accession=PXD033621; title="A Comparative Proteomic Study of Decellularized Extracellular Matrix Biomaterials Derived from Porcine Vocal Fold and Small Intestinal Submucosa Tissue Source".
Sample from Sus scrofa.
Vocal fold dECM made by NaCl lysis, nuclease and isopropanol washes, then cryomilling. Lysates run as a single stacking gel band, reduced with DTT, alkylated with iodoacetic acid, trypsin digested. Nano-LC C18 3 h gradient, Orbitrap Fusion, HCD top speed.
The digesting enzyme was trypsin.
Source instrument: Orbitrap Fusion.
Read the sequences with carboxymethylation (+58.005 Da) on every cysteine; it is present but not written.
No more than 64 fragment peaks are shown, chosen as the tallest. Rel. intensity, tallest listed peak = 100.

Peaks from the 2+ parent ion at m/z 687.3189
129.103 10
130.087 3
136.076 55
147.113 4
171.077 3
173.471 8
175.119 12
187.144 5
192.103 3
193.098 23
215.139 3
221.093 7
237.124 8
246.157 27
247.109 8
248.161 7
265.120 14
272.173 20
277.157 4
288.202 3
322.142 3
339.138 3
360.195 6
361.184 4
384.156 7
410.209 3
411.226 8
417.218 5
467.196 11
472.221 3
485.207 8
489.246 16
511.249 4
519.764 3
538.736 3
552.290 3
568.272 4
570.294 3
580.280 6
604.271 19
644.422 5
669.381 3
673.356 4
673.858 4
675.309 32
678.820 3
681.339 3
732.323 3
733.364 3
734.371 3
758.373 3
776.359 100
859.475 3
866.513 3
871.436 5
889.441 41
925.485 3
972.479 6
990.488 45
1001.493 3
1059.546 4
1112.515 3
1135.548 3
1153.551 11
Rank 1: GYYTLTADQDAR
Reliability: high, 99%
Elemental formula: C59H88N16O22 | Bond coverage: 10 of 11
What each peak is: 136.08 imm. Y, 175.12 y1, 187.14 int(TL-CO), 193.10 a2, 215.14 int(TL), 221.09 b2, 237.12 int(YT-CO), 246.16 y2, 247.11 int(YT-H2O), 265.12 int(YT), 361.18 y3, 384.16 b3, 467.20 b4-H2O, 472.22 y4-NH3, 485.21 b4, 489.25 y4, 568.27 y10-H2O++, 580.28 b5-H2O, 604.27 y5, 675.31 y6, 776.36 y7, 871.44 y8-H2O, 889.44 y8, 972.48 y9-H2O, 990.49 y9, 1135.55 y10-H2O, 1153.55 y10